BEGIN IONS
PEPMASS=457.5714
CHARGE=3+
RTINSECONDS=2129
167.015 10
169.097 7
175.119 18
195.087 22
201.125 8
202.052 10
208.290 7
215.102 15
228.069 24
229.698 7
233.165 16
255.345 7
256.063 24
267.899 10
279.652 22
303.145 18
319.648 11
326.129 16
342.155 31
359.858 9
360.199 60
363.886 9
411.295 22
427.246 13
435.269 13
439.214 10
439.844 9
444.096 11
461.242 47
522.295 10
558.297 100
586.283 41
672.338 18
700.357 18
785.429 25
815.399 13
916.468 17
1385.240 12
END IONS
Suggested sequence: IFGHMLNPTGQR
Est. probability: 0.99
Other candidates: nothing close
Modified residues: none
Elemental formula: C60H95N19O16S
Bonds covered: 7 of 11
Observed mass: 1369.692 Da
Residues whose order the peaks leave open: I1-H4, G10-Q11
Fragment annotation: 175.12 [y1+] | 195.09 [internal GH] | 233.17 [a2+] | 279.65 [y5++] | 326.13 [internal GHM] | 342.16 [internal FGH] | 360.20 [y3+] | 439.21 [internal GHML] | 461.24 [y4+] | 558.30 [y5+] | 586.28 [b5+] | 672.34 [y6+] | 785.43 [y7+] | 916.47 [y8+]

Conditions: In terms of species, the sample is from Arabidopsis thaliana. The proteins underwent trypsin digestion.